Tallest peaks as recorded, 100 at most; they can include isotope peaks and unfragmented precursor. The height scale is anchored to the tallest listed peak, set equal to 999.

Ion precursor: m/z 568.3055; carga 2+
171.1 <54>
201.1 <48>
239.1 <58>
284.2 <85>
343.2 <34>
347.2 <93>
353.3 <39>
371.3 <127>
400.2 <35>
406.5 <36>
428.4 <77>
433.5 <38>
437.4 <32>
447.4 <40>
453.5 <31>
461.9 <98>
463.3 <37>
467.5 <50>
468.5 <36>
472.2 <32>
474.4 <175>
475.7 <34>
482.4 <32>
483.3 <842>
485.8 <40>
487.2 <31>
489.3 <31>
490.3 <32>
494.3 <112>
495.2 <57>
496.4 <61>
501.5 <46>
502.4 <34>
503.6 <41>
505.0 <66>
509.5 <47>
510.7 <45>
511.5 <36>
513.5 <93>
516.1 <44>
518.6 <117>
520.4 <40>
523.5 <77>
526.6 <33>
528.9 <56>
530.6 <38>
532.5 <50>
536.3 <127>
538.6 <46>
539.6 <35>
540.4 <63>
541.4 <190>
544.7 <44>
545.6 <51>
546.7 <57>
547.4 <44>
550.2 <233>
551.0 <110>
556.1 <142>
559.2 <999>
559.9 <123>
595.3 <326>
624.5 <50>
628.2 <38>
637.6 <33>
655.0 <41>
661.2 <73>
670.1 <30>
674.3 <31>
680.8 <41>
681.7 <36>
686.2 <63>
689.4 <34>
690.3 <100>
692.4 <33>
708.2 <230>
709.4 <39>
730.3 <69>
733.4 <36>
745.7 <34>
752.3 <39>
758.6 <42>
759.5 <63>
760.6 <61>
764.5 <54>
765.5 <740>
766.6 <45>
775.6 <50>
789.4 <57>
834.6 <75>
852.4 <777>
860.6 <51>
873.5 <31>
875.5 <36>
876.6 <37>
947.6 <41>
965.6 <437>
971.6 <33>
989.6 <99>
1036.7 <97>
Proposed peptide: VALSGLTM[+15.9949]AEK (99%)
Share of listed intensity explained: 56%
Backbone bonds with an ion: 9 of 10
Neutral mass: 1134.596 Da
Fragment annotation:
mz,ion
347.2,y3
494.3,y4
595.3,y5
765.5,y7
852.4,y8
965.6,y9
483.3,y9++
1036.7,y10
284.2,b3
371.3,b4
428.4,b5
541.4,b6
789.4,b8
989.6,b10
690.3,y6-H2O
834.6,y8-H2O
947.6,y9-H2O
474.4,y9-H2O++
353.3,b4-H2O
343.2,a4
559.2,p-H2O++
766.6,y7 M+1

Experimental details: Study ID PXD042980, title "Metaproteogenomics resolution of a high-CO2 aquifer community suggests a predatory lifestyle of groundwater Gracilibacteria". Metaproteogenomics of a high-CO2 cold-water geyser groundwater community enriched in Gracilibacteria, sampled over a 12-day time series. Groundwater was sequentially filtered onto 0.2-µm and 0.1-µm filters; metaproteomes were measured for a time series of 0.2-µm filters, pooled size fractions and a bulk 0.1-µm filter to infer Gracilibacteria lifestyle from expressed proteins. Filter protein extraction (SDS, sonication, TCA precipitation), SDS-PAGE with ten gel slices per lane, in-gel trypsin digestion; C18 nanoLC (82 min gradient) on LTQ Orbitrap Elite, CID top 20 DDA. Conditions of this sample: organism: groundwater microbial community; material: filtered groundwater biomass; setting: high-CO2 cold-water geyser groundwater; extract: SDS protein extract, in-gel tryptic digest. Enzyme used for proteolysis: trypsin. Acquired on LTQ Orbitrap Elite with CID. Fragments were measured at unit resolution, so match them within 0.5 m/z.